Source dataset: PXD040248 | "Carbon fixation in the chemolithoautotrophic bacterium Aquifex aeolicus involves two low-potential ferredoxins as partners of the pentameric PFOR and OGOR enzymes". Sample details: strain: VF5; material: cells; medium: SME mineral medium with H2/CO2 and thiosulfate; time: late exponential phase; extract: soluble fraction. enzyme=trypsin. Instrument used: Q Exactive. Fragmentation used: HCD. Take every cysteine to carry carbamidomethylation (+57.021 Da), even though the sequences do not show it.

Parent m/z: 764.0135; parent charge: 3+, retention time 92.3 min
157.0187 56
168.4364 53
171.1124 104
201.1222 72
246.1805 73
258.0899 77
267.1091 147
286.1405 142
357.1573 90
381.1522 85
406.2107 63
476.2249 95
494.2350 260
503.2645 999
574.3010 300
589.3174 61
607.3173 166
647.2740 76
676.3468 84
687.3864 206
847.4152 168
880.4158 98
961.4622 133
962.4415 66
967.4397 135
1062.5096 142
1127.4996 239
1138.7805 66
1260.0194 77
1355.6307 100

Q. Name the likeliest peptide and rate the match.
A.
1. EHNIISN(deam)ASCTTNCLAPCVK (probable)

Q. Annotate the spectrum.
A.
201.1222: internal-IS
246.1805: y2
258.0899: internal-PC
267.1091: b2
357.1573: internal-PCV
381.1522: b3
406.2107: y3
476.2249: b4-H2O
494.2350: b4
503.2645: y4
574.3010: y5
607.3173: b5
676.3468: b6-H2O
687.3864: y6
847.4152: y7
880.4158: b8
961.4622: y8
967.4397: b9
1062.5096: y9

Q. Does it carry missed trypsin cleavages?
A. None were missed.

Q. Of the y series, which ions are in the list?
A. y2, y3, y4, y5, y6, y7, y8 and y9.

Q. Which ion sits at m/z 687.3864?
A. m/z 687.3864: y6, the last 6 residues (LAPCVK), charge 1+.